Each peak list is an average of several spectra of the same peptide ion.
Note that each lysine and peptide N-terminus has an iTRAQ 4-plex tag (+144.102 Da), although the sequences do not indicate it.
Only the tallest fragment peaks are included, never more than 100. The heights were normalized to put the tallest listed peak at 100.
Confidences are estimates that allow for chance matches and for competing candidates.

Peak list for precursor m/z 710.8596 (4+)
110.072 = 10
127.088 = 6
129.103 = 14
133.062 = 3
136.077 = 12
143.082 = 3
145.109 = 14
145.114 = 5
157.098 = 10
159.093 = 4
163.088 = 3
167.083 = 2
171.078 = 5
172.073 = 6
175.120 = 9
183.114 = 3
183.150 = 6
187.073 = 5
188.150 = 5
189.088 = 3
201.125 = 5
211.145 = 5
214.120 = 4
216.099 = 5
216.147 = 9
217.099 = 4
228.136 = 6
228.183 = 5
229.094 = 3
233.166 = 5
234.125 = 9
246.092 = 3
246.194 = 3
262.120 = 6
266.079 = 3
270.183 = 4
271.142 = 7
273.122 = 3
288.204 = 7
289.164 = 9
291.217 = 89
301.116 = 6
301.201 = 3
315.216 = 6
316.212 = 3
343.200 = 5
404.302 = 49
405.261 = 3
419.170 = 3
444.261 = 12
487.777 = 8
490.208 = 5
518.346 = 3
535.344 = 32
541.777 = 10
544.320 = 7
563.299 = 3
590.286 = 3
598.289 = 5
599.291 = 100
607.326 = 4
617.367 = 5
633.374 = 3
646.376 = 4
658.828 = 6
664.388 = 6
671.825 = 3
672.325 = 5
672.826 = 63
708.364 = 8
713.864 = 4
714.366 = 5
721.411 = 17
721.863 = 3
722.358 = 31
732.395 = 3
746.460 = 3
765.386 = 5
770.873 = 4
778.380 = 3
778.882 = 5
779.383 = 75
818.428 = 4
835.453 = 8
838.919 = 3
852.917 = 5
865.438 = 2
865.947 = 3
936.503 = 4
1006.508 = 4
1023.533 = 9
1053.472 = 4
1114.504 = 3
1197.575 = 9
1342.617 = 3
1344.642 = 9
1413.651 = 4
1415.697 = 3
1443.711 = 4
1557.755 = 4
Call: AVEYFRGDDFVNFLSTNGEMLK (very strong, 99%)
Monoisotopic mass: 2839.4095 Da; Matched intensity: 71%; Cleavages seen: 18 of 21
Fragment matches: Y immonium 136.08, tag ion 145.11, internal-ST-18 171.08, internal-NG 172.07, internal-LS-18 183.11, internal-GE 187.07, internal-ST 189.09, internal-LS 201.13, internal-VN 214.12, internal-TN 216.10, b_1 216.15, internal-NF-28 234.13, internal-NF 262.12, internal-TNG 273.12, y_1 291.22, internal-NGE 301.12, b_2 315.22, y_2 404.30, b_3 444.26, y_3 535.34, b_8^2 541.78, b_9-18^2 590.29, b_9^2 599.29, b_4 607.33, y_4-18 646.38, y_4 664.39, b_10^2 672.83, y_5 721.41, b_11^2 722.36, b_12-17^2 770.87, b_12^2 779.38, y_6-17 818.43, y_6 835.45, b_13^2 852.92, y_7 936.50, y_8-17 1006.51, y_8 1023.53, b_9 1197.58, b_10 1344.64, b_11 1443.71, b_12 1557.76

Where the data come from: Sample from Plasmodium falciparum. Tandem mass spectra were obtained by HCD.